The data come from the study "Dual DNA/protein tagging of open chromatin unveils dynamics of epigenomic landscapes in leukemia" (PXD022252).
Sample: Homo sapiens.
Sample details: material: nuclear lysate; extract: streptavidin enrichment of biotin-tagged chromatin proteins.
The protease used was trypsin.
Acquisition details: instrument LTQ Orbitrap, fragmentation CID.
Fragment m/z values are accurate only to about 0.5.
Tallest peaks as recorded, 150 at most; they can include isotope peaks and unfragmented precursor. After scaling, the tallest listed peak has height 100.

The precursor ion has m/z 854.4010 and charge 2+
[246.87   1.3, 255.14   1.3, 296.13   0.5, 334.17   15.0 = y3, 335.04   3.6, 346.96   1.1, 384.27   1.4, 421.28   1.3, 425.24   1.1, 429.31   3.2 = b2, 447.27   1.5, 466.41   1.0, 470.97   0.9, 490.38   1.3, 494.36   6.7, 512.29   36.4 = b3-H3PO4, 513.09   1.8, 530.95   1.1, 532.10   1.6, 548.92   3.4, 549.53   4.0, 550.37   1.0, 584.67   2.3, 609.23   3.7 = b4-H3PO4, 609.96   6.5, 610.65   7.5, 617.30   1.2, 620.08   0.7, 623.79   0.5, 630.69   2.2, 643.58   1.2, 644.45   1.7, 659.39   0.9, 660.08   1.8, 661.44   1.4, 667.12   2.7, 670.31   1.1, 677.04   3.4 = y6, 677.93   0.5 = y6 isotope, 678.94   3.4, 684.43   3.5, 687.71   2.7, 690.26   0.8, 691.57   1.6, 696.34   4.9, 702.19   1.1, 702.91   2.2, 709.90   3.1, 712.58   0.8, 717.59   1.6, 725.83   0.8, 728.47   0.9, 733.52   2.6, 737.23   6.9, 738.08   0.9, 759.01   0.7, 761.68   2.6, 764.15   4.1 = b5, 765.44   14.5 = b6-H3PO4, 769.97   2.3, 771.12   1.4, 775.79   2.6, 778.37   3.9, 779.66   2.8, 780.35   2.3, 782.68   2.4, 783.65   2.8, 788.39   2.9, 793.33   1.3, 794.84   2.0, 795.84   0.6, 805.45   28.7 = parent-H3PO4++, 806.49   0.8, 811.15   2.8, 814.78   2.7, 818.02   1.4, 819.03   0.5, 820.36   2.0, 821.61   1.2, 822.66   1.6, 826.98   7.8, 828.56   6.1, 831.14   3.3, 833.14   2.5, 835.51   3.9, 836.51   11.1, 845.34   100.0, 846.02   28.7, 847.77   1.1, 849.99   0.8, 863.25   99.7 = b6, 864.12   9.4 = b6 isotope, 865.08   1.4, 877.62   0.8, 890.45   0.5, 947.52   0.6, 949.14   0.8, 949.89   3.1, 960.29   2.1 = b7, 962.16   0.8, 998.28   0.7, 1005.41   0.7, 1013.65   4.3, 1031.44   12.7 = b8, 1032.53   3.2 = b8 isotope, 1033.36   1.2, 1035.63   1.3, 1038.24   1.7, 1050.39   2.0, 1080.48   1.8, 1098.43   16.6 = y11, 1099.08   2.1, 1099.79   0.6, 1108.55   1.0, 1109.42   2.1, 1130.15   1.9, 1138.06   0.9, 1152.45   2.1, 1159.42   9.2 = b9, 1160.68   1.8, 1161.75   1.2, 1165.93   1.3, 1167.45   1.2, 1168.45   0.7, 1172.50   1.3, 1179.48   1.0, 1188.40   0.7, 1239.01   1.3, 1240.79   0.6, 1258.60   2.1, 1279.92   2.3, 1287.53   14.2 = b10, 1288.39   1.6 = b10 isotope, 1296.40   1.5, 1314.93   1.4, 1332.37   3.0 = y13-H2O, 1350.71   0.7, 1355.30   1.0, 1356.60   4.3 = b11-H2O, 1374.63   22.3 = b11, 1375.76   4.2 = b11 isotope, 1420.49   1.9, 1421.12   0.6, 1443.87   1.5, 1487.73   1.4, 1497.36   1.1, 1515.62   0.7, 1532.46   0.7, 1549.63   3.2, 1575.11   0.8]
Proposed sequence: (tmt)-QAT(ph)PGVPAQQSPSM
Match probability: 0.98
Mods: a TMT 6/10/11-plex tag on the N-terminus and phosphorylation on T3; Chemical formula: C66[13C]4H116N18[15N]O26PS; Intensity explained: 45%; Bond coverage: 9 of 13; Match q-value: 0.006; Organism: Homo sapiens